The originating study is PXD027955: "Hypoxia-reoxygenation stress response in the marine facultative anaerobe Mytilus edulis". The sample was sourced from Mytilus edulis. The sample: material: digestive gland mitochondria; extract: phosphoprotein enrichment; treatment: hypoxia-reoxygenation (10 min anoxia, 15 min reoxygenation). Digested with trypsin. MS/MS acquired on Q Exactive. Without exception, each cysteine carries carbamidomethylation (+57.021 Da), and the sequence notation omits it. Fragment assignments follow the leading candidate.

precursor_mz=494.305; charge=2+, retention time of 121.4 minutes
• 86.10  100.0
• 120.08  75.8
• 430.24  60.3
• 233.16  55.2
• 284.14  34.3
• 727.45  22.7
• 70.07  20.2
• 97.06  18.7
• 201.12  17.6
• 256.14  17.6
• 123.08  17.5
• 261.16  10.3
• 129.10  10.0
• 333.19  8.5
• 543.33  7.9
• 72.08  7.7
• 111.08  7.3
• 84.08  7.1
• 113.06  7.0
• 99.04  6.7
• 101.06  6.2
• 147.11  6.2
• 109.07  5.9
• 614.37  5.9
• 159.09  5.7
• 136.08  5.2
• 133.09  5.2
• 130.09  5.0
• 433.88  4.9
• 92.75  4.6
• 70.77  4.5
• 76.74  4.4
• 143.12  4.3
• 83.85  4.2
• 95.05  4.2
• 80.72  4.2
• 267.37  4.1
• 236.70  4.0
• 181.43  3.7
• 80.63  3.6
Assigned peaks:
y(1)+ +K 147.11
y(2)+ +W 333.19
y(3)+ +P 430.24
y(4)+ +L 543.33
y(5)+ +A 614.37
y(6)+ +L 727.45
b(2)+ +LF 261.16
y(1)-H2O+ 129.10
y(1)-NH3+ 130.09
a(2)+ 233.16
int(PW-CO) 256.14
int(PW) 284.14
immonium P 70.07
immonium K-NH3 84.08
immonium L/I 86.10
immonium F 120.08
immonium W 159.09
Ranked matches: {"LFLALPWK": "very strong"}
Mods: none
Chemical formula: C52H78N10O9
Calculated mass: 986.5953 Da
Bonds covered: 6 of 7
Residues the ladder does not order: L1-F2